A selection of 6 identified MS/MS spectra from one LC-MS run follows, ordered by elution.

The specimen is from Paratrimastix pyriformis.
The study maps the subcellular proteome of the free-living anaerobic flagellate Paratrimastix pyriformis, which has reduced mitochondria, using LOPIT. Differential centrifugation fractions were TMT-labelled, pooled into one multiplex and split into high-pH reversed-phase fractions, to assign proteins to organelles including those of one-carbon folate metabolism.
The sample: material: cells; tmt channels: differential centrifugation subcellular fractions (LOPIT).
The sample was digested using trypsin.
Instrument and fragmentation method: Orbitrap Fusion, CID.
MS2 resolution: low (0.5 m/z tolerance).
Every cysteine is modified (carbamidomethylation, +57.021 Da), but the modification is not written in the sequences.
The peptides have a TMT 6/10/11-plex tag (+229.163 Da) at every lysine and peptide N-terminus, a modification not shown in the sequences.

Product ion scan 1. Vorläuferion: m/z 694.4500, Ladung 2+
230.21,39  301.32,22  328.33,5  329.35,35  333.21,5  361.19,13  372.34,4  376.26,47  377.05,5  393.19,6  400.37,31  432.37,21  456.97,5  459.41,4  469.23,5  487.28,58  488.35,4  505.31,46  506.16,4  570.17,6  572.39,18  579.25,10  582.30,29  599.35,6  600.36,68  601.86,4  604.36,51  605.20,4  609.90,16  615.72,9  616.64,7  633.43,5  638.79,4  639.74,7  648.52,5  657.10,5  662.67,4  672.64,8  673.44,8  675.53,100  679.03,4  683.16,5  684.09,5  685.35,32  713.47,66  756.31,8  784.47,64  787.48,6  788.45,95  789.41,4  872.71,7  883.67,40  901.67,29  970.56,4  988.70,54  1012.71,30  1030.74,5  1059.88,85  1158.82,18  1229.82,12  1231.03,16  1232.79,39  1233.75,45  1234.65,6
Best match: VASIIAVEK
Est. probability: 99%
Lower-ranked matches: nothing close
Fragment matches:
230.21,39 [unassigned]  301.32,22 [a1]  328.33,5 [unassigned]  329.35,35 [b1]  333.21,5 [unassigned]  361.19,13 [unassigned]  372.34,4 [a2]  376.26,47 [y1]  377.05,5 [unassigned]  393.19,6 [unassigned]  400.37,31 [b2]  432.37,21 [unassigned]  456.97,5 [unassigned]  459.41,4 [a3]  469.23,5 [b3-H2O]  487.28,58 [b3]  488.35,4 [unassigned]  505.31,46 [y2]  506.16,4 [y2 isotope]  570.17,6 [unassigned]  572.39,18 [a4]  579.25,10 [unassigned]  582.30,29 [b4-H2O]  599.35,6 [unassigned]  600.36,68 [b4]  601.86,4 [unassigned]  604.36,51 [y3]  605.20,4 [y3 isotope]  609.90,16 [unassigned]  615.72,9 [unassigned]  616.64,7 [unassigned]  633.43,5 [unassigned]  638.79,4 [unassigned]  639.74,7 [unassigned]  648.52,5 [unassigned]  657.10,5 [unassigned]  662.67,4 [unassigned]  672.64,8 [unassigned]  673.44,8 [unassigned]  675.53,100 [y4]  679.03,4 [unassigned]  683.16,5 [unassigned]  684.09,5 [unassigned]  685.35,32 [precursor-H2O++]  713.47,66 [b5]  756.31,8 [unassigned]  784.47,64 [b6]  787.48,6 [unassigned]  788.45,95 [y5]  789.41,4 [y5 isotope]  872.71,7 [unassigned]  883.67,40 [b7]  901.67,29 [y6]  970.56,4 [y7-H2O]  988.70,54 [y7]  1012.71,30 [b8]  1030.74,5 [unassigned]  1059.88,85 [y8]  1158.82,18 [unassigned]  1229.82,12 [unassigned]  1231.03,16 [unassigned]  1232.79,39 [unassigned]  1233.75,45 [unassigned]  1234.65,6 [unassigned]

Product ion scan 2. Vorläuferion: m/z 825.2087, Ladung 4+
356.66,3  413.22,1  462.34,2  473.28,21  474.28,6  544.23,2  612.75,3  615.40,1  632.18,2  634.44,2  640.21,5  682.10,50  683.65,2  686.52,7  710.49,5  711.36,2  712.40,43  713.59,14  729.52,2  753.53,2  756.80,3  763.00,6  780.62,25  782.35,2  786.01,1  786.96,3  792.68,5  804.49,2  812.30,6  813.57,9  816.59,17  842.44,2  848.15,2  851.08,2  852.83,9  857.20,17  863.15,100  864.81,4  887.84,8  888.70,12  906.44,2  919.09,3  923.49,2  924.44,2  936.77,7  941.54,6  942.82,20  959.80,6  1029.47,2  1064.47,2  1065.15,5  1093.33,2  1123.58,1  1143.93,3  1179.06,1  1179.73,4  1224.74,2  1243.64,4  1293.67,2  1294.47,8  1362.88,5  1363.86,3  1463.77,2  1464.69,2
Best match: KFEDEGVVPPFAPNAAGTAQTPAAPK
Est. probability: 99%
Lower-ranked matches: nothing close
Fragment matches:
356.66,3 [y5++]  413.22,1 [unassigned]  462.34,2 [unassigned]  473.28,21 [y2]  474.28,6 [y2 isotope]  544.23,2 [unassigned]  612.75,3 [unassigned]  615.40,1 [unassigned]  632.18,2 [unassigned]  634.44,2 [unassigned]  640.21,5 [unassigned]  682.10,50 [b8++]  683.65,2 [unassigned]  686.52,7 [unassigned]  710.49,5 [unassigned]  711.36,2 [unassigned]  712.40,43 [y5]  713.59,14 [y5 isotope]  729.52,2 [unassigned]  753.53,2 [y14-H2O++]  756.80,3 [unassigned]  763.00,6 [unassigned]  780.62,25 [unassigned]  782.35,2 [unassigned]  786.01,1 [unassigned]  786.96,3 [unassigned]  792.68,5 [unassigned]  804.49,2 [unassigned]  812.30,6 [unassigned]  813.57,9 [y6]  816.59,17 [unassigned]  842.44,2 [unassigned]  848.15,2 [unassigned]  851.08,2 [unassigned]  852.83,9 [b11++]  857.20,17 [unassigned]  863.15,100 [unassigned]  864.81,4 [unassigned]  887.84,8 [unassigned]  888.70,12 [unassigned]  906.44,2 [unassigned]  919.09,3 [unassigned]  923.49,2 [unassigned]  924.44,2 [unassigned]  936.77,7 [b13++]  941.54,6 [y7]  942.82,20 [unassigned]  959.80,6 [unassigned]  1029.47,2 [unassigned]  1064.47,2 [unassigned]  1065.15,5 [unassigned]  1093.33,2 [unassigned]  1123.58,1 [unassigned]  1143.93,3 [unassigned]  1179.06,1 [unassigned]  1179.73,4 [unassigned]  1224.74,2 [unassigned]  1243.64,4 [unassigned]  1293.67,2 [unassigned]  1294.47,8 [unassigned]  1362.88,5 [b8]  1363.86,3 [b8 isotope]  1463.77,2 [unassigned]  1464.69,2 [unassigned]

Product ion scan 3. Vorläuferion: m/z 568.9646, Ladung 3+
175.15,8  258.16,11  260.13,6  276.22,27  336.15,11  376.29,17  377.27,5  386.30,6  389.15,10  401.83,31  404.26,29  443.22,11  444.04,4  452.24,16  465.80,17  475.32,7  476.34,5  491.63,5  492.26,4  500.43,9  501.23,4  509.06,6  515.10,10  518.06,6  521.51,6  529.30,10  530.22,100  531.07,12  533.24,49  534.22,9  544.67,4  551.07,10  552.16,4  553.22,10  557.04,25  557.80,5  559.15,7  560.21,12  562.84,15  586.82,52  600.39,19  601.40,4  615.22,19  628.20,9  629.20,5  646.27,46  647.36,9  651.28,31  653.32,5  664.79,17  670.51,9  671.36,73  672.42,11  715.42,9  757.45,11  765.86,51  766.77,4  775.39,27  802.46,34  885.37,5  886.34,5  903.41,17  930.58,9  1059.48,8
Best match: DLAAAMQELEQTR
Est. probability: 99%
Lower-ranked matches: nothing close
Fragment matches:
175.15,8 [y1]  258.16,11 [y2-H2O]  260.13,6 [unassigned]  276.22,27 [y2]  336.15,11 [b5++]  376.29,17 [unassigned]  377.27,5 [unassigned]  386.30,6 [y3-H2O]  389.15,10 [unassigned]  401.83,31 [b6++]  404.26,29 [y3]  443.22,11 [y7-H2O++]  444.04,4 [unassigned]  452.24,16 [y7++]  465.80,17 [b7++]  475.32,7 [unassigned]  476.34,5 [unassigned]  491.63,5 [unassigned]  492.26,4 [unassigned]  500.43,9 [unassigned]  501.23,4 [unassigned]  509.06,6 [unassigned]  515.10,10 [unassigned]  518.06,6 [unassigned]  521.51,6 [unassigned]  529.30,10 [b3]  530.22,100 [b8++]  531.07,12 [unassigned]  533.24,49 [y4]  534.22,9 [y4 isotope]  544.67,4 [unassigned]  551.07,10 [unassigned]  552.16,4 [unassigned]  553.22,10 [y9++]  557.04,25 [unassigned]  557.80,5 [unassigned]  559.15,7 [unassigned]  560.21,12 [unassigned]  562.84,15 [unassigned]  586.82,52 [b9++]  600.39,19 [b4]  601.40,4 [b4 isotope]  615.22,19 [unassigned]  628.20,9 [unassigned]  629.20,5 [unassigned]  646.27,46 [y5]  647.36,9 [y5 isotope]  651.28,31 [b10++]  653.32,5 [b5-H2O]  664.79,17 [unassigned]  670.51,9 [unassigned]  671.36,73 [b5]  672.42,11 [b5 isotope]  715.42,9 [b11++]  757.45,11 [unassigned]  765.86,51 [b12++]  766.77,4 [unassigned]  775.39,27 [y6]  802.46,34 [b6]  885.37,5 [unassigned]  886.34,5 [unassigned]  903.41,17 [y7]  930.58,9 [b7]  1059.48,8 [b8]

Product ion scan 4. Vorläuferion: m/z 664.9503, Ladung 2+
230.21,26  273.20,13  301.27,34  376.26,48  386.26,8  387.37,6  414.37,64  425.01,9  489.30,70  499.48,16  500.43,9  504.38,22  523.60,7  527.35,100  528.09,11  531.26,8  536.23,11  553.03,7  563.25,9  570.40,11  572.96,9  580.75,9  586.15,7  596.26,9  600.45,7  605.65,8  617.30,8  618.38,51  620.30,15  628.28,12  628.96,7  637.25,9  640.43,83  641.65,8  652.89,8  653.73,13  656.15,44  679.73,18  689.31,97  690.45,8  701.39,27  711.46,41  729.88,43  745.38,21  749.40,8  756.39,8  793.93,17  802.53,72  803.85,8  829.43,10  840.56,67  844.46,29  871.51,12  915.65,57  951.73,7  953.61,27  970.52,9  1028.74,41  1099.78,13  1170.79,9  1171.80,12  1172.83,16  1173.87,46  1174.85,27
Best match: ALLLAELK
Est. probability: 99%
Lower-ranked matches: nothing close
Fragment matches:
230.21,26 [unassigned]  273.20,13 [a1]  301.27,34 [b1]  376.26,48 [y1]  386.26,8 [a2]  387.37,6 [unassigned]  414.37,64 [b2]  425.01,9 [unassigned]  489.30,70 [y2]  499.48,16 [a3]  500.43,9 [unassigned]  504.38,22 [unassigned]  523.60,7 [unassigned]  527.35,100 [b3]  528.09,11 [unassigned]  531.26,8 [unassigned]  536.23,11 [unassigned]  553.03,7 [unassigned]  563.25,9 [unassigned]  570.40,11 [unassigned]  572.96,9 [unassigned]  580.75,9 [unassigned]  586.15,7 [unassigned]  596.26,9 [unassigned]  600.45,7 [y3-H2O]  605.65,8 [unassigned]  617.30,8 [unassigned]  618.38,51 [y3]  620.30,15 [unassigned]  628.28,12 [unassigned]  628.96,7 [unassigned]  637.25,9 [unassigned]  640.43,83 [b4]  641.65,8 [unassigned]  652.89,8 [unassigned]  653.73,13 [unassigned]  656.15,44 [precursor-H2O++]  679.73,18 [unassigned]  689.31,97 [y4]  690.45,8 [y4 isotope]  701.39,27 [unassigned]  711.46,41 [b5]  729.88,43 [unassigned]  745.38,21 [unassigned]  749.40,8 [unassigned]  756.39,8 [unassigned]  793.93,17 [unassigned]  802.53,72 [y5]  803.85,8 [unassigned]  829.43,10 [unassigned]  840.56,67 [b6]  844.46,29 [unassigned]  871.51,12 [unassigned]  915.65,57 [y6]  951.73,7 [unassigned]  953.61,27 [b7]  970.52,9 [unassigned]  1028.74,41 [y7]  1099.78,13 [unassigned]  1170.79,9 [unassigned]  1171.80,12 [unassigned]  1172.83,16 [unassigned]  1173.87,46 [unassigned]  1174.85,27 [unassigned]

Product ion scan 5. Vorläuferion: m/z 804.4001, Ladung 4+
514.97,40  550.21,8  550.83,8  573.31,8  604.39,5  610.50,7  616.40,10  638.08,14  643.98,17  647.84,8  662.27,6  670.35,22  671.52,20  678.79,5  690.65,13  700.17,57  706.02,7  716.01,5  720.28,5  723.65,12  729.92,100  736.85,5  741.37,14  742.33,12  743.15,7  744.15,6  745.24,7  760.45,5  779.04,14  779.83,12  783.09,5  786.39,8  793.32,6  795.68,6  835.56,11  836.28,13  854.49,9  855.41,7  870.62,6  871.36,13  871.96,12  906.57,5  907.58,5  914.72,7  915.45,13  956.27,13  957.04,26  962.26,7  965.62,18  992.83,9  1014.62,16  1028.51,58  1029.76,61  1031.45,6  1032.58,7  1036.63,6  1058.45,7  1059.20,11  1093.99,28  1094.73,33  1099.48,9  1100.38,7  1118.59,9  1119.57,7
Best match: LTSEGAQICHGACTLTWAPWEWVGVR
Est. probability: 90%
Lower-ranked matches: nothing close
Fragment matches:
514.97,40 [y8++]  550.21,8 [unassigned]  550.83,8 [unassigned]  573.31,8 [unassigned]  604.39,5 [unassigned]  610.50,7 [unassigned]  616.40,10 [y5]  638.08,14 [unassigned]  643.98,17 [unassigned]  647.84,8 [unassigned]  662.27,6 [unassigned]  670.35,22 [unassigned]  671.52,20 [unassigned]  678.79,5 [unassigned]  690.65,13 [unassigned]  700.17,57 [unassigned]  706.02,7 [unassigned]  716.01,5 [unassigned]  720.28,5 [unassigned]  723.65,12 [unassigned]  729.92,100 [unassigned]  736.85,5 [unassigned]  741.37,14 [unassigned]  742.33,12 [unassigned]  743.15,7 [unassigned]  744.15,6 [unassigned]  745.24,7 [unassigned]  760.45,5 [unassigned]  779.04,14 [unassigned]  779.83,12 [unassigned]  783.09,5 [unassigned]  786.39,8 [unassigned]  793.32,6 [unassigned]  795.68,6 [unassigned]  835.56,11 [unassigned]  836.28,13 [unassigned]  854.49,9 [unassigned]  855.41,7 [unassigned]  870.62,6 [unassigned]  871.36,13 [unassigned]  871.96,12 [unassigned]  906.57,5 [unassigned]  907.58,5 [unassigned]  914.72,7 [unassigned]  915.45,13 [unassigned]  956.27,13 [unassigned]  957.04,26 [unassigned]  962.26,7 [unassigned]  965.62,18 [b16++]  992.83,9 [unassigned]  1014.62,16 [unassigned]  1028.51,58 [y8]  1029.76,61 [b8]  1031.45,6 [unassigned]  1032.58,7 [unassigned]  1036.63,6 [unassigned]  1058.45,7 [unassigned]  1059.20,11 [unassigned]  1093.99,28 [b18++ or y18++]  1094.73,33 [unassigned]  1099.48,9 [y9]  1100.38,7 [y9 isotope]  1118.59,9 [unassigned]  1119.57,7 [unassigned]

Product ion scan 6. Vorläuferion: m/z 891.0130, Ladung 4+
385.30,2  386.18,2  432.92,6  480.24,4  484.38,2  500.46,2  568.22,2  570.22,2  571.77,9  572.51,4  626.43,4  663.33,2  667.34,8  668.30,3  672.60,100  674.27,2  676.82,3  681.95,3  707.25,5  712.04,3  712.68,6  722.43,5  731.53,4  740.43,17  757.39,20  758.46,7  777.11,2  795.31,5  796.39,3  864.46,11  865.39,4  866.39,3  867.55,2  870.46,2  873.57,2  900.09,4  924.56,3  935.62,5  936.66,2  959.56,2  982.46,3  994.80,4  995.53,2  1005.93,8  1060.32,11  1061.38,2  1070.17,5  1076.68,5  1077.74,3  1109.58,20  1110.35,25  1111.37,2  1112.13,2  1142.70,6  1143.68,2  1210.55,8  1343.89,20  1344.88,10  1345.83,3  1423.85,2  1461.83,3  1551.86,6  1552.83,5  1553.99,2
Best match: VILAMPQCPLAQPAGASALVPPTIAPPSVVPLR
Est. probability: 90%
Lower-ranked matches: nothing close
Fragment matches:
385.30,2 [y3]  386.18,2 [unassigned]  432.92,6 [y8++]  480.24,4 [unassigned]  484.38,2 [y4]  500.46,2 [unassigned]  568.22,2 [unassigned]  570.22,2 [unassigned]  571.77,9 [b8++]  572.51,4 [unassigned]  626.43,4 [b4]  663.33,2 [unassigned]  667.34,8 [unassigned]  668.30,3 [unassigned]  672.60,100 [y13++]  674.27,2 [unassigned]  676.82,3 [unassigned]  681.95,3 [unassigned]  707.25,5 [unassigned]  712.04,3 [unassigned]  712.68,6 [unassigned]  722.43,5 [unassigned]  731.53,4 [unassigned]  740.43,17 [b5-NH3 or b20+++]  757.39,20 [b5]  758.46,7 [b5 isotope]  777.11,2 [unassigned]  795.31,5 [unassigned]  796.39,3 [unassigned]  864.46,11 [y8]  865.39,4 [y8 isotope]  866.39,3 [unassigned]  867.55,2 [unassigned]  870.46,2 [unassigned]  873.57,2 [unassigned]  900.09,4 [unassigned]  924.56,3 [b16++]  935.62,5 [y9]  936.66,2 [y9 isotope]  959.56,2 [unassigned]  982.46,3 [b7]  994.80,4 [unassigned]  995.53,2 [unassigned]  1005.93,8 [y21++]  1060.32,11 [b19++]  1061.38,2 [unassigned]  1070.17,5 [unassigned]  1076.68,5 [unassigned]  1077.74,3 [unassigned]  1109.58,20 [b20++]  1110.35,25 [unassigned]  1111.37,2 [unassigned]  1112.13,2 [unassigned]  1142.70,6 [b8]  1143.68,2 [b8 isotope]  1210.55,8 [y25++]  1343.89,20 [y13]  1344.88,10 [y13 isotope]  1345.83,3 [unassigned]  1423.85,2 [b11]  1461.83,3 [unassigned]  1551.86,6 [b12]  1552.83,5 [b12 isotope]  1553.99,2 [unassigned]